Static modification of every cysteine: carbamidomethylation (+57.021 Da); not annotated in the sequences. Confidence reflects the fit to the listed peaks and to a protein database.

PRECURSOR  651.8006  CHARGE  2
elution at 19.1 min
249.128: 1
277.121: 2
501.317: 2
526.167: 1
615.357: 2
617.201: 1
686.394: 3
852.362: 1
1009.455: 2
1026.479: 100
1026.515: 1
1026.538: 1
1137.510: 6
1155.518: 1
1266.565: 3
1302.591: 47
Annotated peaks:
501.317	y4
615.357	y5 +N
686.394	y6 +A
1026.479	y8 +PY[Phospho]
1155.518	y9 +E
277.121	b2 +FE
617.201	b4 +PY[Phospho]
1009.455	y8-NH3
1137.510	y9-H2O
249.128	a2
1302.591	prec
526.167	PY[Phospho]AN internal
Assignment: FEPY[Phospho]ANPTKR
Est. probability: 99%
Could also be: none in contention
Mods: phosphorylation on Y4; Elemental formula: C56H84N15O19P; Monoisotopic mass: 1301.5806 Da; Explained intensity: 96%; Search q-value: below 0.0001; Organism: Homo sapiens; Measured neutral mass: 1301.587 Da; Order not fixed by the main ion series: P3-Y4, P7-R10

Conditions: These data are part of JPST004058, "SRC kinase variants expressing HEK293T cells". Organism of origin: Homo sapiens. The sample: strain: HEK293T; material: cell lysate; extract: TiO2 phosphopeptide enrichment. Protease: trypsin.